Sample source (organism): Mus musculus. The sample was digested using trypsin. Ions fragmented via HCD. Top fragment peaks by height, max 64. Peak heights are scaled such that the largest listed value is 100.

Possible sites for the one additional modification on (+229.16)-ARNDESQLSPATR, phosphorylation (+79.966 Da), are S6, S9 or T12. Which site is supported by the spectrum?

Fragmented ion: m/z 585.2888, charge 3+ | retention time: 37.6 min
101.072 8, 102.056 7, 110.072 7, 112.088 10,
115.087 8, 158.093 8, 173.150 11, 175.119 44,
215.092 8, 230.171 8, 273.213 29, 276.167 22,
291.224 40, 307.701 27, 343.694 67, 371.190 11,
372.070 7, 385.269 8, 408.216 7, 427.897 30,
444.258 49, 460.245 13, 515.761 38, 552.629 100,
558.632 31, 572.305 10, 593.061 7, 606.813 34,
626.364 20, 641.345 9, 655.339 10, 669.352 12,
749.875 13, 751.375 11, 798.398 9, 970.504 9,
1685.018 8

Ion(s) b7^2 at 515.761 and b8^2 at 572.305: match for S9, no match for S6. The ion evidence from y2 at 276.167 and y4 at 444.258 matches a modified S9 and not a modification on T12. Localized to S9: (+229.16)-ARNDESQLS(+79.97)PATR.

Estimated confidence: 99%
Fragment annotation: 101.072 immonium Q, 102.056 immonium E, 112.088 immonium R-NH3, 158.093 y1-NH3, 175.119 y1, 230.171 cleaved tag, 273.213 a1, 276.167 y2, 343.694 b4^2, 408.216 b5^2, 444.258 y4, 515.761 b7^2, 552.629 precursor-H3PO4^3, 572.305 b8^2, 606.813 b9-H3PO4^2, 626.364 y6-H3PO4, 655.339 b10-H3PO4^2, 669.352 b4-NH3, 798.398 b5-NH3, 970.504 y9-H3PO4